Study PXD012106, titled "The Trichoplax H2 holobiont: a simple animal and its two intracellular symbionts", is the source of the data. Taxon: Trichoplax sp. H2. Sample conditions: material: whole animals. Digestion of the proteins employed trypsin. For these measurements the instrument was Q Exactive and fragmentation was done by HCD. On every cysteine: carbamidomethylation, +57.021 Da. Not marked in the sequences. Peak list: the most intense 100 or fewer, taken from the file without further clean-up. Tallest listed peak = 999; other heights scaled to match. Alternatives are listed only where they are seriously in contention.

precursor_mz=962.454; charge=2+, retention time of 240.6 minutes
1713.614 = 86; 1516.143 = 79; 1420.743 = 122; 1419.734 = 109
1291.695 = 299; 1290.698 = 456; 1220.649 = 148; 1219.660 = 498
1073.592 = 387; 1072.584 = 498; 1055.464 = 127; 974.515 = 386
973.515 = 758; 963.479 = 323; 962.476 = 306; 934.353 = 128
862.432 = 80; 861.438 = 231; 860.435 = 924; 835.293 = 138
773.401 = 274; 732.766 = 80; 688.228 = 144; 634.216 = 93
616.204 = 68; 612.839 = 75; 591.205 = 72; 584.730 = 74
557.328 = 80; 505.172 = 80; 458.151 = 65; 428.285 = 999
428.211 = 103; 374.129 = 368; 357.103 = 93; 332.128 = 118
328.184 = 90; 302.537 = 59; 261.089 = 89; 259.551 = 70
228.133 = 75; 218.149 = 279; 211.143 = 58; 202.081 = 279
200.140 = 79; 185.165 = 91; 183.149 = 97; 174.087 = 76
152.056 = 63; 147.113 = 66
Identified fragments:
m/z 147.113: y1 +K
m/z 218.149: y2 +A
m/z 428.285: y4 +PI
m/z 557.328: y5 +E
m/z 773.401: y7 +SE
m/z 860.435: y8 +S
m/z 973.515: y9 +I
m/z 1072.584: y10 +V
m/z 1219.660: y11 +F
m/z 1290.698: y12 +A
m/z 1419.734: y13 +E
m/z 202.081: b2 +NS
m/z 374.129: b4 +GD
m/z 505.172: b5 +M
m/z 634.216: b6 +E
m/z 200.140: y2-H2O
m/z 357.103: b4-NH3
m/z 616.204: b6-H2O
m/z 688.228: b7-NH3
m/z 835.293: b8-NH3
m/z 934.353: b9-NH3
m/z 174.087: a2
m/z 183.149: internal PI-CO
m/z 211.143: internal PI
m/z 261.089: internal ME
m/z 332.128: internal MEA
m/z 861.438: y8 13C
m/z 974.515: y9 13C
m/z 1073.592: y10 13C
m/z 1291.695: y12 13C
m/z 1420.743: y13 13C
Candidate sequences: {"NSGDMEAFVISSEEPIAK": "99%"}
Molecular formula: C82H130N20O31S
Bonds covered: 13 of 17
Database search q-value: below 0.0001
Protein: Alanine--tRNA ligase (TRIADDRAFT_23916, B3RVT0)
Observed mass: 1922.893 Da
Order not shown by the fragments: N1-S2, G3-D4, S12-E13, P15-I16